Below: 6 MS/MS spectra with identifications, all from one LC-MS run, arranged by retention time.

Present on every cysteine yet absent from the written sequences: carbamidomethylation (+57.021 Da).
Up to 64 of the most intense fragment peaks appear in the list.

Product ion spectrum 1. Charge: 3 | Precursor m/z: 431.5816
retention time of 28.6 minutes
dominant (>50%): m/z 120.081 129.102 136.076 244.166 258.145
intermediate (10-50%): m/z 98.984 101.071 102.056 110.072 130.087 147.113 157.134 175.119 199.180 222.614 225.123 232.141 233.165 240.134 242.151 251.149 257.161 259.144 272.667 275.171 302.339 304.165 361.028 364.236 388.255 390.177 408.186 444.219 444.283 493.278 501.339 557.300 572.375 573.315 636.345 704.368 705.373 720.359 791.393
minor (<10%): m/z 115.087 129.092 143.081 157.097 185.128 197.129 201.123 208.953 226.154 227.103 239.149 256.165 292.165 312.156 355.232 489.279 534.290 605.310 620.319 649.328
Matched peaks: y1 +K (147.113) | y2 +Q (275.171) | y3 +I (388.255) | y4 +L (501.339) | y5 +A (572.375) | b2 +YK (292.165) | b4 +EL (534.290) | b6 +DA (720.359) | b7 +A (791.393) | b10++ +LIQ (573.315) | y1-H2O (129.102) | y1-NH3 (130.087) | y2-H2O (257.161) | y2-NH3 (258.145) | int. AAL (256.165) | int. LIQ (355.232) | imm. Q (101.071) | imm. E (102.056) | imm. Y (136.076)
What it could be:
* YKELDAALIQK with an M+1 precursor	0.99
Mods: none
Chemical formula: C59H98N14O18
Protein match: Sjogrens syndrome nuclear autoantigen 1-like protein (QR46_3125, A0A132NS29)
Location: 58-68
Residues the ladder does not order: Y1-K2, E3-L4, D5-A6

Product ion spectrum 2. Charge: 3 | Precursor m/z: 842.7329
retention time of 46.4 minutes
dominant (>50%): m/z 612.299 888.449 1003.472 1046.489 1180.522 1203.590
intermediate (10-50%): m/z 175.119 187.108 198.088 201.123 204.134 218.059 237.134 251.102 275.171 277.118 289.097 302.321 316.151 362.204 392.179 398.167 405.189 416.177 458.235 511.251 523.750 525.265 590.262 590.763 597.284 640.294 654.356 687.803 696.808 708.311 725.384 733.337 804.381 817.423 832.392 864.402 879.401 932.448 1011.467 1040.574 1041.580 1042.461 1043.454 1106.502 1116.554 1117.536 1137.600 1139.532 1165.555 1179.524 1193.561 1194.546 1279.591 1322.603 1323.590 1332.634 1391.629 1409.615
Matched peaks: y2 +GK (204.134) | y3 +A (275.171) | y4 +S (362.204) | y5 +Y (525.265) | y6 +S (612.299) | y7 +L (725.384) | y8 +Y (888.449) | y9 +D (1003.472) | y10 +I (1116.554) | y11 +S (1203.590) | y12 +E (1332.634) | b4 (458.235) | b6 +PV (654.356) | b7 +Y (817.423) | b8 +D (932.448) | b9 +N (1046.489) | b9++ (523.750) | b10 +F (1193.561) | b10++ (597.284) | b11 +E (1322.603) | b12-H2O (1391.629) | b12-NH3++ (696.808) | a2 (187.108) | int. SI (201.123) | int. SY (251.102) | int. FE (277.118) | int. SID (316.151) | int. IDY (392.179)
What it could be:
* DVSRPVYDNFESIDYLSYSAGK with an M+1 precursor	0.99
Mods: none
Chemical formula: C113H165N27O39
Residues the ladder does not order: D1-R4, P5-V6, G21-K22

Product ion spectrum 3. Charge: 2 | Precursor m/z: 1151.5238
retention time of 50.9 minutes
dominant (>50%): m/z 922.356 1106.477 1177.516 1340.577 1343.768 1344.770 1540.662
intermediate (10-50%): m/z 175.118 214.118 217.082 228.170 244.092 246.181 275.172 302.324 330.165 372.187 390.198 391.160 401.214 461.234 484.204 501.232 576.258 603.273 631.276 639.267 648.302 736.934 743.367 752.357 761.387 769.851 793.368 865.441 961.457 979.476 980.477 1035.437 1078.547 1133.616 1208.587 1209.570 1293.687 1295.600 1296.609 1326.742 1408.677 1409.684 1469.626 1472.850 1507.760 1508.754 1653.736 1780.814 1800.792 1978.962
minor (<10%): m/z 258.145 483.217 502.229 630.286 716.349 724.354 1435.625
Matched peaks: y3 +GAK (275.172) | y4 +D (390.198) | y5 +A (461.234) | y6 +D (576.258) | y9 +GCE (922.356) | y10 +L (1035.437) | y11 +A (1106.477) | y12 +A (1177.516) | y13 +Y (1340.577) | y14 +E (1469.626) | y15 +A (1540.662) | y16 +L (1653.736) | y17 +F (1800.792) | b3 +TGV (258.145) | b4 +N (372.187) | b5 +E (501.232) | b6 +F (648.302) | b7 +L (761.387) | b9 +AE (961.457) | b5-H2O (483.217) | b5-NH3 (484.204) | b6-H2O (630.286) | b6-NH3 (631.276) | b7-H2O (743.367) | int. VN (214.118) | int. NE (244.092) | int. NEF (391.160)
What it could be:
* TGVNEFLAEYAALGCEDADGAK with an M+1 precursor	0.99
Mods: only the fixed ones
Chemical formula: C98H149N25O37S
Residues the ladder does not order: T1-V3, G14-E16, G20-K22

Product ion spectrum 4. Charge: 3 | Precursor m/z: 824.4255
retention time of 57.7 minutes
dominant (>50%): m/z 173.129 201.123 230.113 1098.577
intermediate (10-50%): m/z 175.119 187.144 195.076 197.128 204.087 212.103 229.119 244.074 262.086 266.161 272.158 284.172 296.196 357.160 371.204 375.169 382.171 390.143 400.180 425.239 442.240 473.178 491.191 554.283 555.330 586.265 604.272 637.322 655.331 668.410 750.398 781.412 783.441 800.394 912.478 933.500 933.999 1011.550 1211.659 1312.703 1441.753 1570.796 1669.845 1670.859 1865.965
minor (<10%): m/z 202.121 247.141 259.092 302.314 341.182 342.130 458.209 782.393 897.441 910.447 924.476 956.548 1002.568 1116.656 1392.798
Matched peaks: y2 +HK (284.172) | y3 +S (371.204) | y4 +A (442.240) | y5 +I (555.330) | y6 +L (668.410) | y7 +D (783.441) | y8 +E (912.478) | y9 +V (1011.550) | y10 +S (1098.577) | y11 +I (1211.659) | y12 +T (1312.703) | y13 +E (1441.753) | y14 +E (1570.796) | y15 +V (1669.845) | y17 +PV (1865.965) | y17++ (933.500) | b2 +TQ (230.113) | b3 +C (390.143) | b4 +T (491.191) | b5 +L (604.272) | b7 +PV (800.394) | y2-H2O (266.161) | y17-H2O++ (924.476) | b2-H2O (212.103) | b4-H2O (473.178) | b5-H2O (586.265) | b7-H2O (782.393) | a2 (202.121) | int. IS-CO (173.129) | int. PV (197.128) | int. IS (201.123) | int. VE (229.119) | int. CT-H2O (244.074) | int. EE (259.092) | int. CT (262.086) | int. IAS (272.158) | int. PVV (296.196) | int. CTL-H2O (357.160) | int. CTL (375.169) | int. PVVE (425.239) | int. PVVEE (554.283) | int. PVVEET (655.331) | y17++ isotope (933.999) | y15 isotope (1670.859)
What it could be:
* TQCTLPVVEETISVEDLIASHK with an M+2 precursor	0.99
Mods: only the fixed ones
Chemical formula: C106H177N27O38S
Residues the ladder does not order: T1-Q2, P6-V7, H21-K22

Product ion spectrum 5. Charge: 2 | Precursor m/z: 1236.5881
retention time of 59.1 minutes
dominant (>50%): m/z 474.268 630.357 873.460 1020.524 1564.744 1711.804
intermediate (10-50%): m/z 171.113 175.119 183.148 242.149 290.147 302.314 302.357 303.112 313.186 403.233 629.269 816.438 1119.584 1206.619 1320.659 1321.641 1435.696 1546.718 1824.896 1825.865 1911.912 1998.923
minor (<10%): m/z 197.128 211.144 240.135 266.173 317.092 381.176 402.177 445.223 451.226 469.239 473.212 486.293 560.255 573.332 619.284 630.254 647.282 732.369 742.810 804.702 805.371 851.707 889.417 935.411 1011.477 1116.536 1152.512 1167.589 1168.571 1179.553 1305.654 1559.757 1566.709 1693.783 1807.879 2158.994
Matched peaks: y1 +R (175.119) | y2 +D (290.147) | y3 +L (403.233) | y4 +A (474.268) | y5 +V (573.332) | y6 +G (630.357) | y7 +W (816.438) | y8 +G (873.460) | y9 +F (1020.524) | y10 +V (1119.584) | y11 +S (1206.619) | y12 +N (1320.659) | y13 +D (1435.696) | y14 +E (1564.744) | y15 +F (1711.804) | y16 +L (1824.896) | y17 +S (1911.912) | y19 +CS (2158.994) | b2 +GI (171.113) | b3 +A (242.149) | b4 +A (313.186) | b5 +C (473.212) | b6 +S (560.255) | b7 +S (647.282) | y14-H2O (1546.718) | y15-H2O (1693.783) | y16-NH3 (1807.879) | b7-H2O (629.269) | b9-H2O (889.417) | a5 (445.223) | a7 (619.284) | int. AAC (303.112)
What it could be:
* GIAACSSLFEDNSVFGWGVALDR with an M+1 precursor	0.99
Mods: only the fixed ones
Chemical formula: C109H163N29O35S
Protein match: pyruvate dehydrogenase (NADP(+)) (QR46_1528, A0A132NWP1)
Location: 906-928
Residues the ladder does not order: G1-I2

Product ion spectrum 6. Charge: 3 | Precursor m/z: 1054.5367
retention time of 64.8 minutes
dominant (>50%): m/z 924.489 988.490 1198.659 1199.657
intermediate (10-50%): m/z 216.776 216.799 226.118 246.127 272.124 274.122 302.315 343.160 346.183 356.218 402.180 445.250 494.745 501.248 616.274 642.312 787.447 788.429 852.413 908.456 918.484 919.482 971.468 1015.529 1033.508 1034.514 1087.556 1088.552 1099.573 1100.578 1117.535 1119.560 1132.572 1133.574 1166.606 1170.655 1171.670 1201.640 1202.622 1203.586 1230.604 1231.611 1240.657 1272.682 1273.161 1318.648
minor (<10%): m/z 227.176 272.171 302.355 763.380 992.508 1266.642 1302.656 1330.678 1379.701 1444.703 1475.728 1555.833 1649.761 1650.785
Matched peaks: y6 (763.380) | y8 +PQ (988.490) | y8++ (494.745) | y9 +E (1117.535) | y10 +L (1230.604) | b2 +CL (274.122) | b3 +Q (402.180) | b4 +V (501.248) | b5 +D (616.274) | b15++ (908.456) | y8-CH4SO (924.489) | y8-NH3 (971.468) | a2 (246.127) | int. QVD (343.160) | int. ILE (356.218) | y10 isotope (1231.611)
What it could be:
* CLQVDPMYRPSILELLLEPQINDVM(+15.99)R with an M+3 precursor	0.90
Mods: oxidation on M25
Chemical formula: C138H228N36O42S3
Residues the ladder does not order: C1-L2, P6-L15, P19-Q20, I21-R26

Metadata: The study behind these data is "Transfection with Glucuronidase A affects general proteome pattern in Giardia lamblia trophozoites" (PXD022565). Sample origin: Giardia duodenalis assemblage B. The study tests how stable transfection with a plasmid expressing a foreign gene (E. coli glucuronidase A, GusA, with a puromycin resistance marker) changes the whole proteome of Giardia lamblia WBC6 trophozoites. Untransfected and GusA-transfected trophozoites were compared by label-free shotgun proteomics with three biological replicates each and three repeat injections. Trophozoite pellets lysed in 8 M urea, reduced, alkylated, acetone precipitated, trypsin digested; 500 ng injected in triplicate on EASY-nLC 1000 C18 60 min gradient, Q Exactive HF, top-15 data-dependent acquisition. Recorded for this sample: strain: WBC6; material: trophozoites; genotype: wild type (untransfected); medium: modified TYI-S-33. enzyme=trypsin. Instrument: Q Exactive HF (fragmentation by HCD).